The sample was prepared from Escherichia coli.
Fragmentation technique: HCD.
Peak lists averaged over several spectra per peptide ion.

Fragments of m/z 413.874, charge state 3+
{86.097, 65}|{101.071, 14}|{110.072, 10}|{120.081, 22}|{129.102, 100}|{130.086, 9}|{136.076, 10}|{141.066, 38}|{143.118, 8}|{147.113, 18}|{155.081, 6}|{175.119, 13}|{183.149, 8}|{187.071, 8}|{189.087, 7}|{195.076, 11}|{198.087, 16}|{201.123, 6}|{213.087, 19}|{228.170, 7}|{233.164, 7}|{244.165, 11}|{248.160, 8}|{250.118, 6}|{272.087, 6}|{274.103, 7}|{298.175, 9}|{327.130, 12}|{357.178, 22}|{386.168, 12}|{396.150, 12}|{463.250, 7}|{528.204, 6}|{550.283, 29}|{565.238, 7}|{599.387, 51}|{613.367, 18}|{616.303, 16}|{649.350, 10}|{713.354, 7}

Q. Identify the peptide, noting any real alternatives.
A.
  STSDSIVSSQTK (prob. 0.99)

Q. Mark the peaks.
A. y1 (147.113); y2 (248.160); y4 (463.250); y5 (550.283); y6 (649.350); b2 (189.087); y1-H2O (129.102); y1-NH3 (130.086); L/I immonium (86.097); Q immonium (101.071)

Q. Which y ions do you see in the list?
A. y1, y2, y4, y5 and y6.

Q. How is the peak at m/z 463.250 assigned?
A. Peak at m/z 463.250, assigned y4: the last 4 residues (SQTK), charge 1+.

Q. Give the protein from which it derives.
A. Threonine/serine transporter TdcC (tdcC, P0AAD8), residues 2 to 13.

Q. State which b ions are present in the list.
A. b2.